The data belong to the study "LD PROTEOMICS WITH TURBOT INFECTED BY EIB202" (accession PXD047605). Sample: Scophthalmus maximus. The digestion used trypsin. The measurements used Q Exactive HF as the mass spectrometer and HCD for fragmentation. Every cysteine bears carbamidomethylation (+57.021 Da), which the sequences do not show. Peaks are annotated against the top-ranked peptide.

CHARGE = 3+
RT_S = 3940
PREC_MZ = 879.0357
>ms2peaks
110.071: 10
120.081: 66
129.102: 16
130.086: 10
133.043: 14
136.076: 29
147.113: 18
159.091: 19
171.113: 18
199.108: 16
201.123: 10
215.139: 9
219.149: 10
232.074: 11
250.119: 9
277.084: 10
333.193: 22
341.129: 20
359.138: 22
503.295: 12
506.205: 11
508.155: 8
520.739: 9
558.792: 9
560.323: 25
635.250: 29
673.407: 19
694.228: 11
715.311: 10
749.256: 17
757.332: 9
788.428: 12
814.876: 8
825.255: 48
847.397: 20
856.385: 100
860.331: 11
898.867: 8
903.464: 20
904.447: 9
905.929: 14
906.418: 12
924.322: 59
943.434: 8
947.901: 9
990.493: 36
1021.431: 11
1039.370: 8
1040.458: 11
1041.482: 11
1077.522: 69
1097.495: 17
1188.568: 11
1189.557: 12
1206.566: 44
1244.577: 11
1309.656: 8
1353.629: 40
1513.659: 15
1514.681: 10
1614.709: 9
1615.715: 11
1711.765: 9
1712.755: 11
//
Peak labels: 147.113 y1; 333.193 y2; 503.295 y4; 560.323 y5; 673.407 y6; 788.428 y7; 903.464 y8; 990.493 y9; 1077.522 y10; 1206.566 y11; 1353.629 y12; 1513.659 y13; 757.332 y13^2+; 1614.709 y14; 1711.765 y15; 856.385 y15^2+; 905.929 y16^2+; 232.074 b2; 508.155 b4; 694.228 b6; 825.255 b7; 924.322 b8; 129.102 y1-18; 130.086 y1-17; 1188.568 y11-18; 1189.557 y11-17; 847.397 y15-18^2+; 860.331 b8-64; 171.113 internal-LG; 199.108 internal-PT; 277.084 internal-M[Oxidation]E; 341.129 internal-PTC-18; 359.138 internal-PTC; 506.205 internal-PTCF; 635.250 internal-PTCFE; 120.081 imm(F); 133.043 imm(C(cam)); 159.091 imm(W); 1615.715 y14 iso1; 1712.755 y15 iso1
Proposed peptides:
#1 ACM[Oxidation]EEGMVPTCFESSDDLGGLWK, probability 98%
Molecular formula: C110H167N27O40S4 | Intensity explained: 78% | Cleavages seen: 18 of 22 | Protein: Flavin-containing monooxygenase (SMAX5B_017607, A0A2U9C3Z0) | Residues: 307-329 | Species: Scophthalmus maximus | Measured neutral mass: 2634.085 Da | Stretches of unproven order: A1-C2, M3-E4, E5-G6, G20-L21